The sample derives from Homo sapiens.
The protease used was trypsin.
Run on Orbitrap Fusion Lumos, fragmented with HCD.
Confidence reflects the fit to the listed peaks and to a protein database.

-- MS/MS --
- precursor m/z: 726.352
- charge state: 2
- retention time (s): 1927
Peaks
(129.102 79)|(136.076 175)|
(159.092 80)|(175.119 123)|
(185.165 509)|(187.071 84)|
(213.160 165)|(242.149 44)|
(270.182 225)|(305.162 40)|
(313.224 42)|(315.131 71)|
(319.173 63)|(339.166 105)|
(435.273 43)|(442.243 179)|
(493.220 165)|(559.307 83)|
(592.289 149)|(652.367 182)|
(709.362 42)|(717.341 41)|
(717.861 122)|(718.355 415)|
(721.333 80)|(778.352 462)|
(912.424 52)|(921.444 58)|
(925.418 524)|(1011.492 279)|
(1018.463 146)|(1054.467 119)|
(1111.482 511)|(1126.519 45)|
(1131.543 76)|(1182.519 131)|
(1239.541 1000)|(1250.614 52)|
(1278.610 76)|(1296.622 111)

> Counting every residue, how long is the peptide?
14 residues long.

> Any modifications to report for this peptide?
Yes, specifically propionamide on C11.

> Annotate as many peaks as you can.
175.119 = y1 +R, 319.173 = y3 +SG, 493.220 = y4 +C(pam), 592.289 = y5 +V, 721.333 = y6 +E, 778.352 = y7 +G, 925.418 = y8 +F, 1054.467 = y9 +E, 1111.482 = y10 +G, 1182.519 = y11 +A, 1239.541 = y12 +G, 213.160 = b2 +VI, 270.182 = b3 +G, 185.165 = a2, 717.341 = p-H2O^2+, 187.071 = internal GE, 242.149 = internal IGA, 315.131 = internal GAGE

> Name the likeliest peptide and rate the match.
{"VIGAGEFGEVC(pam)SGR": "90%"}

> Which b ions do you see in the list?
b2 and b3.